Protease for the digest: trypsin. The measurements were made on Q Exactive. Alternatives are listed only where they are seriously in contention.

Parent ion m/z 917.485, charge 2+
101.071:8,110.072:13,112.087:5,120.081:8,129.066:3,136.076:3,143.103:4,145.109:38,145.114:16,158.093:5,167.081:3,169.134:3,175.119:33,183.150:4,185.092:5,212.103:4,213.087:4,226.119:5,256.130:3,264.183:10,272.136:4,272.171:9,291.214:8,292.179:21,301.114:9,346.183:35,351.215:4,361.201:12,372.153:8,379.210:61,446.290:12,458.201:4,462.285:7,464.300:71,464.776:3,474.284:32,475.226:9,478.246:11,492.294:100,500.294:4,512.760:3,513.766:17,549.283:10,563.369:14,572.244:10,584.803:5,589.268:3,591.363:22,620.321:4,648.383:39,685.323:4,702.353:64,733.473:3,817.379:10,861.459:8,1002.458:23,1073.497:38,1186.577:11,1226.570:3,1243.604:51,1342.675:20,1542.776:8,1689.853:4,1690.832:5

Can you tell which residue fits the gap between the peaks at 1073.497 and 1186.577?
The spacing of 113.080 matches leucine or isoleucine (L/I), whose residue mass is 113.084.

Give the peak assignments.
y1 +R at 175.12, y3 +GN at 346.18, y4 +E at 475.23, y5 +N at 589.27, y6 +L at 702.35, y7 +D at 817.38, y9 +GQ at 1002.46, y10 +A at 1073.50, y11 +I at 1186.58, y12 +G at 1243.60, y13 +V at 1342.68, y15 +SL at 1542.78, b1 +[iTRAQ4plex]-F at 292.18, b2 +S at 379.21, b3 +L at 492.29, b4 +V at 591.36, b5 +G at 648.38, y1-NH3 at 158.09, y2-NH3 at 272.14, y4-NH3 at 458.20, y5-NH3 at 572.24, y6-NH3 at 685.32, y12-NH3 at 1226.57, b2-H2O at 361.20, b3-H2O at 474.28, a1 at 264.18, a2 at 351.22, a3 at 464.30, a4 at 563.37, int(AG) at 129.07, int(GQD) at 301.11, int(AGQD) at 372.15, immonium Q at 101.07, immonium R-NH3 at 112.09, immonium F at 120.08, whole tag at 145.11

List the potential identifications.
[iTRAQ4plex]-FSLVGIAGQDLNEGNR [confident]

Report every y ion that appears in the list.
y1, y3, y4, y5, y6, y7, y9, y10, y11, y12, y13 and y15.

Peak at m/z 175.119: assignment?
m/z 175.119, ion y1, the last residue (R), charge 1+.

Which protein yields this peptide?
Plastin-2 (Lcp1, Q61233), residues 473 to 488.